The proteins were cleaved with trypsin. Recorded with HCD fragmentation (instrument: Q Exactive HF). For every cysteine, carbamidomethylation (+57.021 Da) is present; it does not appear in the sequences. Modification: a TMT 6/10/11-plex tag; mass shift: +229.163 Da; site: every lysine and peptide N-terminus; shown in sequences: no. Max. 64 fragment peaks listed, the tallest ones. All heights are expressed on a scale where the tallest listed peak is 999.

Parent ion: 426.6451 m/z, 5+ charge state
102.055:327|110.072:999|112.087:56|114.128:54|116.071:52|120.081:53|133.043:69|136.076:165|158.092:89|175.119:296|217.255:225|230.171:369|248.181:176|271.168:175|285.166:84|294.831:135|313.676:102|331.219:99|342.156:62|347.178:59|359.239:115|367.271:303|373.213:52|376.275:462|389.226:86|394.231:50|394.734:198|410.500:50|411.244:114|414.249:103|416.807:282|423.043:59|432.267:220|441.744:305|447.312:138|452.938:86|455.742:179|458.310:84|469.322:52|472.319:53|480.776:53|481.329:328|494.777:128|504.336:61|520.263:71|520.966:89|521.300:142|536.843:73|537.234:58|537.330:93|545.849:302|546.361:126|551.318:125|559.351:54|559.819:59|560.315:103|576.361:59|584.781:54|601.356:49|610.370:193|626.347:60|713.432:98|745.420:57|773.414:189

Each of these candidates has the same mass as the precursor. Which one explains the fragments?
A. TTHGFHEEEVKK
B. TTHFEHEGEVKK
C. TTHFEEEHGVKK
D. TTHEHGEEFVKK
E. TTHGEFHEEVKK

Answer A: TTHGFHEEEVKK. Matches (b and y ions) = 18 for A, 9 for B, 7 for C, 7 for D and 14 for E.

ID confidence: near certain
Labelled peaks:
102.055  imm(E)
110.072  imm(H)
120.081  imm(F)
230.171  whole tag
285.166  b3 2+
313.676  b4 2+
331.219  b1
342.156  internal-HGF
347.178  b7 3+
367.271  y2 2+
376.275  y1
416.807  y3 2+
423.043  p-H2O 5+
432.267  b2
452.938  y7 3+
455.742  b6 2+
472.319  y4-H2O 2+
481.329  y4 2+
520.263  b7 2+
520.966  y9 3+
521.300  y9 3+ M+1
536.843  y5-H2O 2+
537.330  y5-NH3 2+
545.849  y5 2+
551.318  b3-H2O
584.781  b8 2+
610.370  y6 2+
626.347  b4
745.420  a5
773.414  b5